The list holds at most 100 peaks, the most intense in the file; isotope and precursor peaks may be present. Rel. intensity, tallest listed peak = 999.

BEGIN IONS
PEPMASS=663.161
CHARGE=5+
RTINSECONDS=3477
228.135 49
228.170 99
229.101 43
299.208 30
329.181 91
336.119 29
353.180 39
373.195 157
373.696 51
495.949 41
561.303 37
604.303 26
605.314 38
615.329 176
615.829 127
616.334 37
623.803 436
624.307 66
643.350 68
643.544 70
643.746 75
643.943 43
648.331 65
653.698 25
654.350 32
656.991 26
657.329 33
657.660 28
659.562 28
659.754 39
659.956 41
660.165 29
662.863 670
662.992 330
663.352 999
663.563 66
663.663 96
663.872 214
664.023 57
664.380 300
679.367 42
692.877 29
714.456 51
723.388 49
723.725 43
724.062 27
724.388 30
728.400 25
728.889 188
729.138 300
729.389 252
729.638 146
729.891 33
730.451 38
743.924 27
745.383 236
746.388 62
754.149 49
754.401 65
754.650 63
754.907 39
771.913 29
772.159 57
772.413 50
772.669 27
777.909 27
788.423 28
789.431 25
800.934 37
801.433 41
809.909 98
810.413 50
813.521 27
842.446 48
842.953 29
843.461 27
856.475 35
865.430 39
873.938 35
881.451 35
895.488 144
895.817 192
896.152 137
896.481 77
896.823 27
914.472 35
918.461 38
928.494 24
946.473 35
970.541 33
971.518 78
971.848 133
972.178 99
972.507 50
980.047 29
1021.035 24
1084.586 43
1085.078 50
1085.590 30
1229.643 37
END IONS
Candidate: VKATPMPSRPSTTPFIDKKPTSAKPSSTTPR
How sure: 0.90
Also possible: none close
Mods: none
Matched intensity: 28%
Bond coverage: 12 of 30
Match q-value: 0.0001
Measured neutral mass: 3310.769 Da
Order taken from the database: P5-M6, P7-I16, P20-K24, S27-R31
Assignments: b2+ at 228.170 | b3+ at 299.208 | y7++ at 373.195 | y7++ iso1 at 373.696 | y14+++ at 495.949 | y5+ at 561.303 | y12++ at 615.329 | y12++ iso1 at 615.829 | y12++ iso2 at 616.334 | y30^5 at 643.350 | y6+ at 648.331 | precursor-H2O^5 at 659.562 | precursor-NH3^5 at 659.754 | precursor-NH3^5 iso1 at 659.956 | y13++ at 679.367 | y7+ at 745.383 | y7+ iso1 at 746.388 | y15++ at 800.934 | y15++ iso1 at 801.433 | b16++ at 856.475 | y25+++ at 895.488 | y25+++ iso1 at 895.817 | y25+++ iso2 at 896.152 | y25+++ iso3 at 896.481 | y18-H2O++ at 970.541 | y27+++ at 971.518 | y27+++ iso1 at 971.848 | y27+++ iso2 at 972.178 | y27+++ iso3 at 972.507 | y12+ at 1229.643

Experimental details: The study's record names Homo sapiens and Mus musculus. Enzyme: trypsin. MS instrument: Q Exactive.